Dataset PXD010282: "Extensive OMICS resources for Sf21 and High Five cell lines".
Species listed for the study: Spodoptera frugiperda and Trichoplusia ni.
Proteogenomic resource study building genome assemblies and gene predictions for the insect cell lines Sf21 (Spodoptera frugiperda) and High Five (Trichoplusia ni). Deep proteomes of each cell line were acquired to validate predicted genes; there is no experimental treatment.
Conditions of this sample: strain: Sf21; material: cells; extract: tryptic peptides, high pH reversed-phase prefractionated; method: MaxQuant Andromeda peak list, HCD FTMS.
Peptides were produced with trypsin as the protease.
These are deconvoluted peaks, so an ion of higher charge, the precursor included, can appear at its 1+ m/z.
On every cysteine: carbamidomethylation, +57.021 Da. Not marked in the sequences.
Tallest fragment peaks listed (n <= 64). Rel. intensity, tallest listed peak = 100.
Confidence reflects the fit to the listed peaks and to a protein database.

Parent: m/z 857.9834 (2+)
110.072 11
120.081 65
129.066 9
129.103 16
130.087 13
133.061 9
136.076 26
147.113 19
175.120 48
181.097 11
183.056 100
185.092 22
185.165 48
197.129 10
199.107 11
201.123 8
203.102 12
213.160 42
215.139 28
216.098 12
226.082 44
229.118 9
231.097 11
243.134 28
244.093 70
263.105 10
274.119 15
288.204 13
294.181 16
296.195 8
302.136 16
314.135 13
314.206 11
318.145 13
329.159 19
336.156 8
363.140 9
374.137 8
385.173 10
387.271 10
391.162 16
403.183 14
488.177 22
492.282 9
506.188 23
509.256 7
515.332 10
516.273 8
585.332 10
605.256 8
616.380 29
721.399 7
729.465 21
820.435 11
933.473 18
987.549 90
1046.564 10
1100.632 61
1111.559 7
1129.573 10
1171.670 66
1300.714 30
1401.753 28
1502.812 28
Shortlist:
#1 VLTTEAIEEITQVLR	99%
Molecular formula: C75H131N19O26
Precursor mass error: +0.6 ppm
Backbone bonds with an ion: 12 of 14
Measured neutral mass: 1713.952 Da
Interpreted peaks:
mz,ion
987.549,y8
1171.670,y10
1100.632,y9
185.165,a2
175.120,y1
213.160,b2
1300.714,y11
616.380,y5
1401.753,y12
1502.812,y13
729.465,y6
302.136,int TEA
403.183,int TTEA
288.204,y2
314.206,b3
515.332,y4
387.271,y3
296.195,b3-H2O